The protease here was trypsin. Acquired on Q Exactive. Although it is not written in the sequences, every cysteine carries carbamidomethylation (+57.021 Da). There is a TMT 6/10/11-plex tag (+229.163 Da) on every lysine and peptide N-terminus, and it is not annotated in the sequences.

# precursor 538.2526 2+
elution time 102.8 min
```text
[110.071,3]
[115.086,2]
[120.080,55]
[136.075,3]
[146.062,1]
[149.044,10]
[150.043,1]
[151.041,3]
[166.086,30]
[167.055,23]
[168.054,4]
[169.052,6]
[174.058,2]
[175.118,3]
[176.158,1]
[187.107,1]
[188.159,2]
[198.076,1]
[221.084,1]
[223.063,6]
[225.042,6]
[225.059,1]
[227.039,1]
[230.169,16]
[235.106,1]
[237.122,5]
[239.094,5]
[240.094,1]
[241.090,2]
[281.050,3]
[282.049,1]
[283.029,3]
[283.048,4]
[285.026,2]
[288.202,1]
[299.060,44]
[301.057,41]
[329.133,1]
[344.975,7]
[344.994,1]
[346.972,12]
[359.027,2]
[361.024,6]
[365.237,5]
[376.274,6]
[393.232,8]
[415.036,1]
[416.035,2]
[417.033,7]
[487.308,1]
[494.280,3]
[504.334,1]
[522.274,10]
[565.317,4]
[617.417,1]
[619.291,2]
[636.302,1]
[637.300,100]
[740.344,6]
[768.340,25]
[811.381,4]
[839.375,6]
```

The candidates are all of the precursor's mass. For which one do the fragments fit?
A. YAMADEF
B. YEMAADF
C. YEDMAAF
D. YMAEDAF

It is C, YEDMAAF. Matches among the b and y ions: 2 for A, 3 for B, 7 for C and 4 for D.

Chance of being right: 0.98
Marked peaks:
immonium F 120.080
immonium Y 136.075
y1 166.086
tag ion 230.169
y2 237.122
a1 365.237
b1 393.232
a2 494.280
b2 522.274
b3-H2O 619.291
b3 637.300
a4 740.344
b4 768.340
a5 811.381
b5 839.375